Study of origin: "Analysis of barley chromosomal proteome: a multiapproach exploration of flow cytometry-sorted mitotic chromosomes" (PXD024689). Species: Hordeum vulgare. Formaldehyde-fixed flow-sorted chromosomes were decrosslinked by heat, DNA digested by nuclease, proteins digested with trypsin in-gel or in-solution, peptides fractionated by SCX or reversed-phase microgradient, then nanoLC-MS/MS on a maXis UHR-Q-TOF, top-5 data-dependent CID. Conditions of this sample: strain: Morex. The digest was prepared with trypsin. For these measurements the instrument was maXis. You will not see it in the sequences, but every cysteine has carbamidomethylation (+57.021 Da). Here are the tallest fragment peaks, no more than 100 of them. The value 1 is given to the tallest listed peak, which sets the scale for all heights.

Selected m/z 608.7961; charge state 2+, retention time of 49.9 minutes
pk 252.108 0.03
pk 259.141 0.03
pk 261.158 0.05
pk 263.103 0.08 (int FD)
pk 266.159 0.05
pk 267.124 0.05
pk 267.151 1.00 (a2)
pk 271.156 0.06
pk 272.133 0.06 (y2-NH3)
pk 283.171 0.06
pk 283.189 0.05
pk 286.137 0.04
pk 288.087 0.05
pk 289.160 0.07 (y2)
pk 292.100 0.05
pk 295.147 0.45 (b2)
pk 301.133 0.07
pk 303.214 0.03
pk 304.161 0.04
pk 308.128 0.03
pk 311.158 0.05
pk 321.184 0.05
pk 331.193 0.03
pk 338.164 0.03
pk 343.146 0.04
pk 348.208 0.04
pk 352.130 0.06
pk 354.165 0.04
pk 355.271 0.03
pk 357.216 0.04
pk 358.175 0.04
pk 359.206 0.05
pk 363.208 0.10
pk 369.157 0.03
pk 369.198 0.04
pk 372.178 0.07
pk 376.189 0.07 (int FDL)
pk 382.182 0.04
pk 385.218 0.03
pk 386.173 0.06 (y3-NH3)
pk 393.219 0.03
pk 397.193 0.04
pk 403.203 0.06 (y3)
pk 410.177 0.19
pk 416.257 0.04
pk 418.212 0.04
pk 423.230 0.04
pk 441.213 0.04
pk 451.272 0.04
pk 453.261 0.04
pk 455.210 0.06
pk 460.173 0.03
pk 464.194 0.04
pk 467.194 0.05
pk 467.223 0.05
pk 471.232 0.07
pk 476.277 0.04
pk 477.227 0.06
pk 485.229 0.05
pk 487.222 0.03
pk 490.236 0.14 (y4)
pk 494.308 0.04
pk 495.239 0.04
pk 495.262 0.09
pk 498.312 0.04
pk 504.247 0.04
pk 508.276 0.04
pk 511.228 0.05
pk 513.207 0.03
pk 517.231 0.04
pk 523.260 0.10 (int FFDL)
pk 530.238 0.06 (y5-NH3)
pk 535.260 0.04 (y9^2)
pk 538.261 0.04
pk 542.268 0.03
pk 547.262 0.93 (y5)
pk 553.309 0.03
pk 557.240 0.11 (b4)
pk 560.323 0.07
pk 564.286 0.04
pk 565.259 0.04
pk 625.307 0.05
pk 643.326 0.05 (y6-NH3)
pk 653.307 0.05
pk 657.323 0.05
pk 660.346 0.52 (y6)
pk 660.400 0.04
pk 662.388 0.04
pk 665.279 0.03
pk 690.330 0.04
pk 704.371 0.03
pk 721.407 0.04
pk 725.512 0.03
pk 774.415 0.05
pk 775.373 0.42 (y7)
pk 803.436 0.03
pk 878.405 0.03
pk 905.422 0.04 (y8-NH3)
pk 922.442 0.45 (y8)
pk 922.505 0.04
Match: FFFDLGSNNR, high
Monoisotopic mass: 1215.5673 Da | Precursor mass error: +8.5 ppm | Share of listed intensity explained: 56% | Bond coverage: 8 of 9 | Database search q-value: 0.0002 | Protein match: Predicted protein (LOC123443424, F2D294)